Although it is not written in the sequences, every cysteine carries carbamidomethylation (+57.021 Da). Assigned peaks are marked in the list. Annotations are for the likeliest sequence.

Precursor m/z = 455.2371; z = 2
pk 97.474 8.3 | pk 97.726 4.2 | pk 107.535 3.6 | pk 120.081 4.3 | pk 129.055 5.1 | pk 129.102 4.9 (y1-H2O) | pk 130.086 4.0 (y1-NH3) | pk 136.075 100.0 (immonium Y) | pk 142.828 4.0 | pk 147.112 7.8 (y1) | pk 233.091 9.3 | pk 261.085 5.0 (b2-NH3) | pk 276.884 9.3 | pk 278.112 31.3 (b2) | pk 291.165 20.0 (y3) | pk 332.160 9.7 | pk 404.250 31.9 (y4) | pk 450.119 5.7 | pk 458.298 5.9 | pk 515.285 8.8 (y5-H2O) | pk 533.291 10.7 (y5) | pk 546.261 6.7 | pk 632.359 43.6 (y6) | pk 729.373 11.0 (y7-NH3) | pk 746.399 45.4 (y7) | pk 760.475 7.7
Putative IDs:
1. YNVELGSK, 99%
Elemental formula: C40H64N10O14
Calculated mass: 908.4603 Da

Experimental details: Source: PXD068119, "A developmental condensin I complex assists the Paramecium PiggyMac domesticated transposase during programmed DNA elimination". The material is from Paramecium tetraurelia. Protease: trypsin. Instrument for these spectra: timsTOF Pro 2.